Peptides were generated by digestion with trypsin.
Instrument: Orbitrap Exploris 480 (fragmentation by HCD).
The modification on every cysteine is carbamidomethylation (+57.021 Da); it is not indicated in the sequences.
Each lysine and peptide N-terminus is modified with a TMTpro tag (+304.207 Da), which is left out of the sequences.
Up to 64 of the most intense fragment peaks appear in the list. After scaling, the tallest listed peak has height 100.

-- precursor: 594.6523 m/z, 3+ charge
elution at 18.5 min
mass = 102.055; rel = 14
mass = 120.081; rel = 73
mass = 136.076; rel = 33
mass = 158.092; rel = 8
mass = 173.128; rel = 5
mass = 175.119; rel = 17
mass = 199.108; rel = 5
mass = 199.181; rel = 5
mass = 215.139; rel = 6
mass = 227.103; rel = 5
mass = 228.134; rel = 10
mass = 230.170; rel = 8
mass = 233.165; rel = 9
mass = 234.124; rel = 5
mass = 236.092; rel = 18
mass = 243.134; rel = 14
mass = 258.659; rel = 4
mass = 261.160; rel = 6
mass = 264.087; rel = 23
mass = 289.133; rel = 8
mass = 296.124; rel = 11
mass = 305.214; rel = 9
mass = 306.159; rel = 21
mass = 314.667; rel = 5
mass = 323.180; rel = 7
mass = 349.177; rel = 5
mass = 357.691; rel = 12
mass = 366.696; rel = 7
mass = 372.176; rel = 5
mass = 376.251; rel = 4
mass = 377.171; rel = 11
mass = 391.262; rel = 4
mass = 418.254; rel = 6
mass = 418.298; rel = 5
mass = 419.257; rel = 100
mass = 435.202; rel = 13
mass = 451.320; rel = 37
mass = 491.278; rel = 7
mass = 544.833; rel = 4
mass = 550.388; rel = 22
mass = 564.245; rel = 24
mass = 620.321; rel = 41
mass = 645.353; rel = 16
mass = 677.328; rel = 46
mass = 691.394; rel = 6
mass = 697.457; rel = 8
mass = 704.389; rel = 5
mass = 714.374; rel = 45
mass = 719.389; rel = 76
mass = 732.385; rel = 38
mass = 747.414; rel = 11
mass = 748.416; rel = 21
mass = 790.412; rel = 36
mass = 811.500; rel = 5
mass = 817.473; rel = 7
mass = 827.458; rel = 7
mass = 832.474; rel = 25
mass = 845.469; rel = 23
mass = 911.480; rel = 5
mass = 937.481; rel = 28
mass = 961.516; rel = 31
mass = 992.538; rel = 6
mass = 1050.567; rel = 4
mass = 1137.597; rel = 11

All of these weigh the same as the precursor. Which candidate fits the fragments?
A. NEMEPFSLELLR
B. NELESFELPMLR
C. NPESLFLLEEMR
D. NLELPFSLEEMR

Chosen: C (NPESLFLLEEMR).

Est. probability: 99%
Matched peaks: y1 = 175.12 | y2 = 306.16 | y3 = 435.20 | y4 = 564.25 | y5 = 677.33 | y6 = 790.41 | y7 = 937.48 | y8 = 1050.57 | y9 = 1137.60 | b1 = 419.26 | b3 = 645.35 | b4 = 732.39 | b5 = 845.47 | b6 = 992.54 | y1-NH3 = 158.09 | y2-NH3 = 289.13 | b4-H2O = 714.37 | b5-H2O = 827.46 | a1 = 391.26 | a4 = 704.39 | a5 = 817.47 | int. PE-CO = 199.11 | int. LE-CO = 215.14 | int. PE = 227.10 | int. LF-CO = 233.17 | int. LE = 243.13 | int. LF = 261.16 | int. LEE = 372.18 | Imm-E = 102.06 | Imm-F = 120.08 | whole tag = 305.21